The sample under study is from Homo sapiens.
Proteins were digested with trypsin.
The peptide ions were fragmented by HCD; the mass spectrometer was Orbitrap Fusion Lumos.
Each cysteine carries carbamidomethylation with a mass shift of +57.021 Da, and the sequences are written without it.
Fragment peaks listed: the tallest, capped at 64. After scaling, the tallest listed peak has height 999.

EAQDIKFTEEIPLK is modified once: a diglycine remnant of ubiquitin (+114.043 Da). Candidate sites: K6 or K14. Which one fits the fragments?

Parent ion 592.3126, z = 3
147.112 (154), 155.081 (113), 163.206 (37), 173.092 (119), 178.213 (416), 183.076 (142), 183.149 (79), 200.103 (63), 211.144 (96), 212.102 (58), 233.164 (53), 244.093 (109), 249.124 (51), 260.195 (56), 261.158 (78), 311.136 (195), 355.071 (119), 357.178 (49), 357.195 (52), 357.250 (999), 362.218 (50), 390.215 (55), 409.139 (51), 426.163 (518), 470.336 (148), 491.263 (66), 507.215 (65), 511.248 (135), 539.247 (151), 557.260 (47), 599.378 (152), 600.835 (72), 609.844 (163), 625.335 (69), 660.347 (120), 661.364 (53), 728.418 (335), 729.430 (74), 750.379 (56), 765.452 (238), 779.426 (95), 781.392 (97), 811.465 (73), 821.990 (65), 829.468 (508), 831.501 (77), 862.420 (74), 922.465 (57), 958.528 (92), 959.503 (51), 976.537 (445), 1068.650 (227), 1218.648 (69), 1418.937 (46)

Modification at K6 explains y3 at 357.250, y7 at 829.468 and y8 at 976.537; modification at K14 does not. EAQDIK(+114.04)FTEEIPLK, modified at K6.

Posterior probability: 99%
Labelled peaks: 147.112 = y1; 173.092 = a2; 183.076 = b2-H2O; 183.149 = int. IP-CO; 200.103 = int. AQ; 211.144 = int. IP; 244.093 = int. QD; 249.124 = int. FT; 260.195 = y2; 311.136 = b3-H2O; 357.178 = int. QDI; 357.250 = y3; 362.218 = int. K(+114.04)F-CO; 390.215 = int. K(+114.04)F; 426.163 = b4-H2O; 470.336 = y4; 491.263 = int. K(+114.04)FT; 539.247 = b5-H2O; 557.260 = b5; 599.378 = y5; 600.835 = y9-H2O++; 609.844 = y9++; 728.418 = y6; 779.426 = y12-NH3++; 781.392 = b6-H2O; 811.465 = y7-H2O; 829.468 = y7; 958.528 = y8-H2O; 959.503 = y8-NH3; 976.537 = y8